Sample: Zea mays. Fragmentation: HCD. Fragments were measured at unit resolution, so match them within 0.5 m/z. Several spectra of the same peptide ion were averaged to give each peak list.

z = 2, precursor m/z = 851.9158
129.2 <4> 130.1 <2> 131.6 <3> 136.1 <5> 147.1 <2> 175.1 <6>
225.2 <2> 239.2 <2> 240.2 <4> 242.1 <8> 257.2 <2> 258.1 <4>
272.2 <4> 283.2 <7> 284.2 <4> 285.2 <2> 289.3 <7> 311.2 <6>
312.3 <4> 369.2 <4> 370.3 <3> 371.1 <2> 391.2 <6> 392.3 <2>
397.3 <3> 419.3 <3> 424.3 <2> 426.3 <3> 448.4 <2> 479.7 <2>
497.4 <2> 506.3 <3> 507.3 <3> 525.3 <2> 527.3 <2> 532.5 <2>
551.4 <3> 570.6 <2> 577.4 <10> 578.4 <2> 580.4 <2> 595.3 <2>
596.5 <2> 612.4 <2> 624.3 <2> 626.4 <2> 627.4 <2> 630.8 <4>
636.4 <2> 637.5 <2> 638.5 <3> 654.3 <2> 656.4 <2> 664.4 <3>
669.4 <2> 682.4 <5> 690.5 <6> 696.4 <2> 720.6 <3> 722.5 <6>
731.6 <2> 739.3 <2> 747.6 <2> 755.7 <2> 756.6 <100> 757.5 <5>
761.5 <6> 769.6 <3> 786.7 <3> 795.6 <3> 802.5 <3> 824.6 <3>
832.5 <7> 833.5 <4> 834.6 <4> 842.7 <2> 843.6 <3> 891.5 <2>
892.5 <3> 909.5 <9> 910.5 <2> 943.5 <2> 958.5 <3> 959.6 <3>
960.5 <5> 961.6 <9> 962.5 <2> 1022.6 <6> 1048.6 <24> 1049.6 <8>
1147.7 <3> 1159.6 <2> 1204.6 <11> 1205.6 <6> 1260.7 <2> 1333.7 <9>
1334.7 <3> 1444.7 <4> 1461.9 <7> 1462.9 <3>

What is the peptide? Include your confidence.
LQQEGVSEAAIADSER [very high]

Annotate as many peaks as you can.
y1 at 175.1 | b2-17 at 225.2 | b2 at 242.1 | y3 at 391.2 | y3 13C at 392.3 | y4 at 506.3 | y5 at 577.4 | y5 13C at 578.4 | a6 at 627.4 | b6-18 at 637.5 | b6-17 at 638.5 | y6 at 690.5 | y7 at 761.5 | y8 at 832.5 | y8 13C at 833.5 | y9 at 961.6 | y9 13C at 962.5 | y10 at 1048.6 | y10 13C at 1049.6 | y11 at 1147.7 | y12 at 1204.6 | y12 13C at 1205.6 | y13 at 1333.7 | y13 13C at 1334.7 | y14-17 at 1444.7 | y14 at 1461.9 | y14 13C at 1462.9